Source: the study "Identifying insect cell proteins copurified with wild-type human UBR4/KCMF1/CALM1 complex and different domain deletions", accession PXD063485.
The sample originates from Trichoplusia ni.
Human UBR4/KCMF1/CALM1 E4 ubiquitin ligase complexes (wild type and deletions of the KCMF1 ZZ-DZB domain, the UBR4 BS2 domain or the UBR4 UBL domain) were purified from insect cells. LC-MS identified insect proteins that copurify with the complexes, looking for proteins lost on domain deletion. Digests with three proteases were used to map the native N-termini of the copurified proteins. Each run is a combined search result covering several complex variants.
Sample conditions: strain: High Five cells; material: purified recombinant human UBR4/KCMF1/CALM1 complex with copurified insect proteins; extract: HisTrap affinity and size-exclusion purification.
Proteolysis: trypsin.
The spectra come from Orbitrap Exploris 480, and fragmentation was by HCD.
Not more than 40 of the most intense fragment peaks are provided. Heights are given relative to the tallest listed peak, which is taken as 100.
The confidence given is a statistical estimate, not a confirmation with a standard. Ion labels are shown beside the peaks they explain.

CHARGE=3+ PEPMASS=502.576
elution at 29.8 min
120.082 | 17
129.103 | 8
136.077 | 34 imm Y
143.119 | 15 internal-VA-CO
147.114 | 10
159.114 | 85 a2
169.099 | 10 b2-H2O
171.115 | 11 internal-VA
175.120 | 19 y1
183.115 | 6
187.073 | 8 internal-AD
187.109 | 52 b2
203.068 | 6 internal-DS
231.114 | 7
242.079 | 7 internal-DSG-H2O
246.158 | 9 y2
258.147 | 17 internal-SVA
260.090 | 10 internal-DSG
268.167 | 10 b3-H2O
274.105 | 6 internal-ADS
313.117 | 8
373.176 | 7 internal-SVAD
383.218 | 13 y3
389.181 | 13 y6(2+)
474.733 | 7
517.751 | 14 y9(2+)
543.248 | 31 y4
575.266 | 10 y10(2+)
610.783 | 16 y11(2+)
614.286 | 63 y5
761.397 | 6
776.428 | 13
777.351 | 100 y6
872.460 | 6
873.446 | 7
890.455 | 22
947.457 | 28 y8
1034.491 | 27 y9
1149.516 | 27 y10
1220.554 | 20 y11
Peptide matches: {"VSVADSGLYAC[Carbamidomethyl]HAR": "confident"}
Mods: carbamidomethylation on C11 | Molecular formula: C63H100N20O21S | Theoretical neutral mass: 1504.7093 Da | Share of listed intensity explained: 85% | Bond coverage: 11 of 13 | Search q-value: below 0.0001 | From protein: Hemolin (LOC113507179, A0A7E5WY89) | Taxon: Trichoplusia ni